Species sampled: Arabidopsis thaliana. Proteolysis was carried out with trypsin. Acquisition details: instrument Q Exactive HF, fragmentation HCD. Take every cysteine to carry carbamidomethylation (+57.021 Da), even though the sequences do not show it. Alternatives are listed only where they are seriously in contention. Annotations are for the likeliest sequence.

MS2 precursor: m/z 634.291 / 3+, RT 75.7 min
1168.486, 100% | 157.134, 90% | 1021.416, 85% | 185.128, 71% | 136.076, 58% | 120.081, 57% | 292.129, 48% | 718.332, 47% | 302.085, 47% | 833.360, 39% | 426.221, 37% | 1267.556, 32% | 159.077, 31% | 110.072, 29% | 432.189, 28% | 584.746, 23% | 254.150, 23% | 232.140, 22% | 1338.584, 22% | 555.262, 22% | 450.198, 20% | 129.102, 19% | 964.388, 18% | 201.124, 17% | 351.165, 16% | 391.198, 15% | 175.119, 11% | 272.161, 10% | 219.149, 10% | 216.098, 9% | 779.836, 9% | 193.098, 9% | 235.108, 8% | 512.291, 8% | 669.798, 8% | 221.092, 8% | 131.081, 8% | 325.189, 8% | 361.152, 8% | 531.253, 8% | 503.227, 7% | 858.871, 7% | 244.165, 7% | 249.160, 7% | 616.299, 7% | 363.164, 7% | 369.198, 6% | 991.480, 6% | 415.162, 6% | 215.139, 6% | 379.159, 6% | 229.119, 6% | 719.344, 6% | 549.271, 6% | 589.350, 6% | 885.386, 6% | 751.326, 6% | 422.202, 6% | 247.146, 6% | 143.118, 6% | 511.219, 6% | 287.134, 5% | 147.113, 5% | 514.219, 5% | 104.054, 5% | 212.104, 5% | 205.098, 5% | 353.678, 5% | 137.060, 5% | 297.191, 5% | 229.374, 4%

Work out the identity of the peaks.
175.12: y1
232.14: y2
369.20: y3
426.22: y4
555.26: y5
718.33: y6
833.36: y7
964.39: y8
1021.42: y9
511.22: y9(2+)
1168.49: y10
584.75: y10(2+)
1267.56: y11
1338.58: y12
669.80: y12(2+)
751.33: y13(2+)
779.84: y14(2+)
858.87: y16(2+)
185.13: b2
272.16: b3
205.10: y4-NH3(2+)
885.39: y17-H2O(2+)
254.15: b3-H2O
325.19: b4-H2O
616.30: b7-H2O
157.13: a2
244.17: a3
131.08: internal-AS-CO
159.08: internal-AS
193.10: internal-GY-CO
216.10: internal-SAG
219.15: internal-VF-CO
221.09: internal-GY
235.11: internal-YA
247.15: internal-VF
287.13: internal-ASAG
292.13: internal-AGY
363.16: internal-AGYA
379.16: internal-SAGY
391.20: internal-GYAV
104.05: imm(M)
110.07: imm(H)
120.08: imm(F)
136.08: imm(Y)

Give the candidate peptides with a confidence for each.
* LASAGYAVFGMDYEGHGR, 99%

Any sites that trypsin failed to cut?
The peptide contains none.